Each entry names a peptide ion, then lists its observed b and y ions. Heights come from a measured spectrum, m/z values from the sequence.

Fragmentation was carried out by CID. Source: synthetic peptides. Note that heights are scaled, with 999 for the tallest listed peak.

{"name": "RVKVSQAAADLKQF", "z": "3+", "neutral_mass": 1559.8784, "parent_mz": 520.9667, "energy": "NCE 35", "ms2": [[166.086, 30, "y1"], [242.174, 50, "b4^2"], [256.177, 50, "b2"], [294.145, 110, "y2"], [325.679, 10, "y5^2"], [349.719, 30, "b6^2"], [361.198, 10, "y6^2"], [384.272, 30, "b3"], [385.238, 60, "b7^2"], [420.756, 130, "b8^2"], [422.240, 60, "y3"], [432.235, 20, "y8^2"], [456.275, 90, "b9^2"], [483.340, 80, "b4"], [496.264, 80, "y9^2"], [513.788, 360, "b10^2"], [535.324, 200, "y4"], [570.372, 320, "b5"], [589.314, 10, "y11^2"], [634.378, 999, "b12^2"], [650.351, 110, "y5"], [653.362, 30, "y12^2"], [698.431, 240, "b6"], [721.388, 170, "y6"], [769.468, 30, "b7"], [792.425, 120, "y7"], [840.505, 20, "b8"], [863.462, 60, "y8"], [911.542, 20, "b9"], [1026.569, 30, "b10"], [1139.653, 50, "b11"]]}

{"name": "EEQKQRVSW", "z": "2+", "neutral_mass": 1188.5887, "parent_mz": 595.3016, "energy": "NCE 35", "ms2": [[205.097, 182, "y1"], [292.129, 454, "y2"], [391.198, 182, "y3"], [400.206, 91, "b6^2"], [402.230, 91, "y6^2"], [449.741, 272, "b7^2"], [466.259, 818, "y7^2"], [493.257, 636, "b8^2"], [530.780, 272, "y8^2"], [547.299, 636, "y4"], [675.357, 999, "y5"], [799.406, 182, "b6"], [803.452, 454, "y6"], [898.474, 454, "b7"], [931.511, 91, "y7"], [985.506, 91, "b8"]]}

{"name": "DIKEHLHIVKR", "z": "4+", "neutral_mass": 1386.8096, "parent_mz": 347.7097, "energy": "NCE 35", "ms2": [[175.119, 61, "y1"], [201.645, 227, "y3^2"], [229.118, 30, "b2"], [258.187, 106, "y4^2"], [301.528, 61, "y7^3"], [303.214, 136, "y2"], [326.716, 121, "y5^2"], [383.258, 182, "y6^2"], [387.240, 999, "y9^3"], [402.282, 121, "y3"], [424.935, 197, "y10^3"], [437.233, 166, "b7^2"], [451.788, 45, "y7^2"], [493.775, 121, "b8^2"], [515.366, 45, "y4"], [516.309, 106, "y8^2"], [543.309, 15, "b9^2"], [580.357, 30, "y9^2"]]}

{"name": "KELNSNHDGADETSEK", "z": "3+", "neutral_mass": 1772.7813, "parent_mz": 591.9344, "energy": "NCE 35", "ms2": [[258.145, 24, "b2"], [354.656, 12, "y6^2"], [363.187, 37, "y3"], [371.229, 12, "b3"], [390.175, 61, "y7^2"], [412.206, 122, "b7^2"], [464.235, 122, "y4"], [469.720, 414, "b8^2"], [476.199, 24, "y9^2"], [498.231, 49, "b9^2"], [533.749, 61, "b10^2"], [544.728, 122, "y10^2"], [572.304, 12, "b5"], [645.266, 61, "y12^2"], [655.784, 97, "b12^2"], [686.347, 61, "b6"], [702.287, 110, "y13^2"], [706.308, 24, "b13^2"], [708.305, 110, "y6"], [749.824, 97, "b14^2"], [758.829, 451, "y14^2"], [779.342, 49, "y7"], [814.345, 512, "b15^2"], [823.406, 999, "b7"], [836.363, 402, "y8"], [951.390, 268, "y9"]]}

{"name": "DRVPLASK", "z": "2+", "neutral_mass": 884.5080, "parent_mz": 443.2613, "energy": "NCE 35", "ms2": [[147.113, 60, "y1"], [234.145, 140, "y2"], [272.135, 40, "b2"], [305.182, 70, "y3"], [326.692, 20, "b6^2"], [370.208, 30, "b7^2"], [371.204, 40, "b3"], [385.748, 999, "y7^2"], [515.319, 80, "y5"], [581.341, 130, "b5"], [614.387, 60, "y6"], [652.378, 370, "b6"], [739.410, 210, "b7"]]}

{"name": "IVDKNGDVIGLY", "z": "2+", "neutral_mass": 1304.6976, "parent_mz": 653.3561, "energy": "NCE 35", "ms2": [[213.160, 70, "b2"], [295.165, 110, "y2"], [328.187, 60, "b3"], [352.187, 220, "y3"], [456.282, 110, "b4"], [465.271, 250, "y4"], [477.766, 30, "b9^2"], [506.277, 450, "b10^2"], [547.280, 20, "y10^2"], [562.819, 999, "b11^2"], [564.339, 60, "y5"], [570.325, 50, "b5"], [596.814, 30, "y11^2"], [627.346, 60, "b6"], [679.366, 10, "y6"], [736.388, 20, "y7"], [742.373, 130, "b7"], [841.441, 400, "b8"], [850.430, 60, "y8"], [954.525, 819, "b9"], [978.525, 40, "y9"], [1011.547, 619, "b10"], [1093.552, 300, "y10"], [1124.631, 160, "b11"], [1192.621, 10, "y11"]]}

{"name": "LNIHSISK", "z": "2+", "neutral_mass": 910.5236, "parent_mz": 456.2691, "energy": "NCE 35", "ms2": [[147.113, 50, "y1"], [228.134, 769, "b2"], [234.145, 130, "y2"], [286.164, 20, "y5^2"], [341.218, 110, "b3"], [342.706, 170, "y6^2"], [347.229, 70, "y3"], [383.216, 40, "b7^2"], [399.727, 649, "y7^2"], [434.261, 480, "y4"], [478.277, 180, "b4"], [565.309, 50, "b5"], [571.320, 969, "y5"], [678.393, 120, "b6"], [684.404, 999, "y6"], [765.425, 170, "b7"], [798.447, 160, "y7"]]}

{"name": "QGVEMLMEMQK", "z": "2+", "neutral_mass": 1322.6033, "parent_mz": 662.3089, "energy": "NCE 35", "ms2": [[275.171, 80, "y2"], [285.156, 210, "b3"], [390.193, 10, "y6^2"], [406.212, 460, "y3"], [414.198, 90, "b4"], [520.235, 90, "y8^2"], [535.254, 849, "y4"], [545.239, 80, "b5"], [569.769, 50, "y9^2"], [666.295, 290, "y5"], [779.379, 999, "y6"], [789.363, 100, "b7"], [910.419, 629, "y7"], [918.406, 100, "b8"], [1039.462, 619, "y8"], [1049.446, 50, "b9"], [1138.531, 80, "y9"], [1177.505, 130, "b10"], [1195.552, 40, "y10"]]}